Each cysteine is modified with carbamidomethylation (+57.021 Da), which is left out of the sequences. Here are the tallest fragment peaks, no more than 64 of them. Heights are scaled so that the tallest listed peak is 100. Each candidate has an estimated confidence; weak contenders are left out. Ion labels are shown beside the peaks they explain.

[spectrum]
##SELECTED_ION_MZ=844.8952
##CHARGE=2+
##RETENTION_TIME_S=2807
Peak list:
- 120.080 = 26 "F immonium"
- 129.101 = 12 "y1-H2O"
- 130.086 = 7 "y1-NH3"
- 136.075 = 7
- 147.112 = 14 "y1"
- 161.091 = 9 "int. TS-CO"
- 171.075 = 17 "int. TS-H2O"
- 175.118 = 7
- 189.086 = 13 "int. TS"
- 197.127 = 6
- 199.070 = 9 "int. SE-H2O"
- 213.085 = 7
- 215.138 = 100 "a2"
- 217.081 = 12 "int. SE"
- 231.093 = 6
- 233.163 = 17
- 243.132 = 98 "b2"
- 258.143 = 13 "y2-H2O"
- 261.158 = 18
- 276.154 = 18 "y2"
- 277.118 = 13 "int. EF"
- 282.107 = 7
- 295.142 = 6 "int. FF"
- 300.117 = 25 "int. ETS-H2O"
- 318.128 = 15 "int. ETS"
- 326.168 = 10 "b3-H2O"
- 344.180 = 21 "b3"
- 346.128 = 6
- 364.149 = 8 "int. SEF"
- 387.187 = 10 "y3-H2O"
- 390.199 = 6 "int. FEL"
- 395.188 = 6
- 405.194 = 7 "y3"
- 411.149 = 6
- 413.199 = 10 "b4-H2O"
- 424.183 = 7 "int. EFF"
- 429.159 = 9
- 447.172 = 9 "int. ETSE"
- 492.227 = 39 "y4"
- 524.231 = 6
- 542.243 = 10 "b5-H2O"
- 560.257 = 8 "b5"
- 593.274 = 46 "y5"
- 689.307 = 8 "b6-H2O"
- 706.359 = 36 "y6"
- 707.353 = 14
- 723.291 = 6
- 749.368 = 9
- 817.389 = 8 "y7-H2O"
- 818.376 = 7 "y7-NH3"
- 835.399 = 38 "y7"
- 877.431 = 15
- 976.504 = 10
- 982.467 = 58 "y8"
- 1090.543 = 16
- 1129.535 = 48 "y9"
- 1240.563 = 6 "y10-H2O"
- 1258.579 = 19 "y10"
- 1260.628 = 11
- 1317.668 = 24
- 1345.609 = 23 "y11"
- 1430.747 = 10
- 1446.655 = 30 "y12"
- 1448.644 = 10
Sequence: LETSEFFELTSEEK (99%)
Monoisotopic mass: 1687.7829 Da | Mass error: -4.2 ppm | Intensity explained: 79% | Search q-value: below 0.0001 | Protein match: Tyrosine-protein kinase BAZ1B (BAZ1B, Q9UIG0)

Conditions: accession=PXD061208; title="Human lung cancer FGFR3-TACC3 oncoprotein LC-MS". The sample was sourced from Homo sapiens. Sample details: strain: A549; material: cell lysate immunoprecipitate; extract: anti-FLAG immunoprecipitation. Digestion protease: trypsin. Instrument = Orbitrap Exploris 480; fragmentation = HCD.